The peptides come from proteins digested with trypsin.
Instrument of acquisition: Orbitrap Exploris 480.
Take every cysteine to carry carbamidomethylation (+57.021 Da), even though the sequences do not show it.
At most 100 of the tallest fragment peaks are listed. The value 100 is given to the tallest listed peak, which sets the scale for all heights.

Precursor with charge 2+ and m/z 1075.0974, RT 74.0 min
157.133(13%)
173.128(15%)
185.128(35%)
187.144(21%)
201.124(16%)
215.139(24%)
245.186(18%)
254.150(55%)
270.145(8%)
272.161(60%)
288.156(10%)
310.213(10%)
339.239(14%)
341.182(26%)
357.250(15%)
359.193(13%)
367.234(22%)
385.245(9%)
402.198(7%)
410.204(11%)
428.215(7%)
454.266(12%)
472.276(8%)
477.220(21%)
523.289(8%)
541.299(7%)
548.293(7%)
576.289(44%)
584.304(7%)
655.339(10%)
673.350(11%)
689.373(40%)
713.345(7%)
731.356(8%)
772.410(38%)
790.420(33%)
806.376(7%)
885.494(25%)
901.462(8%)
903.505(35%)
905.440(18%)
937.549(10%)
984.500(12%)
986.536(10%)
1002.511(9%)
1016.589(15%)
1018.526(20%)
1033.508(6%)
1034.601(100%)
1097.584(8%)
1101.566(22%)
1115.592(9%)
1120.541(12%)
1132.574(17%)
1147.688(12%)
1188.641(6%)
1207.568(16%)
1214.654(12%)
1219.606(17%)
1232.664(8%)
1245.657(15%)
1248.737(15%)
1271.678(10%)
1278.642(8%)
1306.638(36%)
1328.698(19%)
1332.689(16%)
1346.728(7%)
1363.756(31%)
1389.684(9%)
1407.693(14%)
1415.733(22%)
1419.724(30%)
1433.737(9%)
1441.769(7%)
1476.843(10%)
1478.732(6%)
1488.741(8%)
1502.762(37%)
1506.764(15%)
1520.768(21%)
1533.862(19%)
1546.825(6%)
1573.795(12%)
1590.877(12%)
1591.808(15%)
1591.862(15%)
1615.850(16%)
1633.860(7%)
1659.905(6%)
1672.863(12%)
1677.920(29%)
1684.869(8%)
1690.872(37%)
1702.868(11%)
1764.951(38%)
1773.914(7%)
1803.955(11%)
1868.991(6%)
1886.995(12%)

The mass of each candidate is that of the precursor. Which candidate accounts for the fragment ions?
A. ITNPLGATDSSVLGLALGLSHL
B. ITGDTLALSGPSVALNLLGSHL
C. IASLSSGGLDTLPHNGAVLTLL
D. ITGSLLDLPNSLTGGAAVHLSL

C, peptide IASLSSGGLDTLPHNGAVLTLL.

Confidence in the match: very high
Annotated peaks: y10 at 1034.60, b3 at 272.16, b3-H2O at 254.15, int PHNGAV at 576.29, y18 at 1764.95, b18 at 1690.87, b16-H2O at 1502.76, b2 at 185.13, y13 at 1363.76, y17 at 1677.92, int TL at 215.14, b4-H2O at 367.23, int TL-CO at 187.14, b16 at 1520.77, int PHNGA at 477.22, y15 at 1533.86, y2 at 245.19, int SL at 201.12, y10-H2O at 1016.59, y12 at 1248.74, b17 at 1591.81, int SL-CO at 173.13, a4 at 357.25, int ASLS at 359.19, a2 at 157.13, b5-H2O at 454.27, y16 at 1590.88, b20-H2O at 1887.00, b17-H2O at 1573.80, b18-H2O at 1672.86, b11-H2O at 984.50, y11 at 1147.69, b8 at 673.35, b19 at 1803.96, int SLS at 288.16, b8-H2O at 655.34, y9 at 937.55, y14 at 1476.84, b4 at 385.25, b11 at 1002.51, b12 at 1115.59, b12-H2O at 1097.58, int SLS-H2O at 270.15, b10 at 901.46, b5 at 472.28, b6-H2O at 541.30, y13-NH3 at 1346.73, y17-H2O at 1659.91